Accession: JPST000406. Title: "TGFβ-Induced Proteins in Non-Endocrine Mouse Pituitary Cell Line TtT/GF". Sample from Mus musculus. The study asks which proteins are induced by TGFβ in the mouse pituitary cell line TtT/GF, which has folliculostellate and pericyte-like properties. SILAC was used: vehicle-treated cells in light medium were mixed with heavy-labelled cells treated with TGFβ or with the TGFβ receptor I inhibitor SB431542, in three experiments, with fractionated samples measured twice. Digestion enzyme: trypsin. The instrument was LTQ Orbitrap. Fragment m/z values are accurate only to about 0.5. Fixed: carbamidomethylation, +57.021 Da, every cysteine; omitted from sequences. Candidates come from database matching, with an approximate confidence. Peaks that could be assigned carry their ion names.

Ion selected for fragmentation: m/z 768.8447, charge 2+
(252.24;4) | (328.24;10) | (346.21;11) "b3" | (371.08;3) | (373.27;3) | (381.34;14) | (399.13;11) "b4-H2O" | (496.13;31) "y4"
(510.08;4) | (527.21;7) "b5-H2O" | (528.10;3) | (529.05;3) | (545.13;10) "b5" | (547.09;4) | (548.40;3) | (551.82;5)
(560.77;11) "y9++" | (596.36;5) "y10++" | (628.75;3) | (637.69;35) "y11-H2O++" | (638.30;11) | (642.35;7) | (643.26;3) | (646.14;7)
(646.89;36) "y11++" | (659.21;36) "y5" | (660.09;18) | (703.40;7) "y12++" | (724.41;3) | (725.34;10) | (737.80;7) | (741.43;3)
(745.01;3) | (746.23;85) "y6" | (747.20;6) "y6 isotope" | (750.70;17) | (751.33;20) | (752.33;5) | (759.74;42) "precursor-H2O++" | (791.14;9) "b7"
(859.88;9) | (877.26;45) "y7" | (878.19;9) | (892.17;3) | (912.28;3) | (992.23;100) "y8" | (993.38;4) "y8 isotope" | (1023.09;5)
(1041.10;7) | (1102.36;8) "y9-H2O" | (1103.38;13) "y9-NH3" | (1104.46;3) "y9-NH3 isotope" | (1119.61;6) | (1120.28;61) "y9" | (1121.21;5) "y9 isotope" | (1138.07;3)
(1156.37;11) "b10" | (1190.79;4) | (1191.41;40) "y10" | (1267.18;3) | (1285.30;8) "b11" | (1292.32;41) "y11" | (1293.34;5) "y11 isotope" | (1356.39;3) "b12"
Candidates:
1) MLTAQDMSYDEAR[Label:13C(6)] (confidence 99%)
Mods: a heavy SILAC label on R13; Molecular formula: C56[13C]6H99N17O24S2; Monoisotopic mass: 1535.6692 Da; Backbone bonds with an ion: 12 of 12; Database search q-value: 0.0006; Protein: Spectrin beta chain, non-erythrocytic 1 (Sptbn1, Q62261); Protein positions: 1295-1307; Observed mass: 1535.675 Da; Order not fixed by the main ion series: none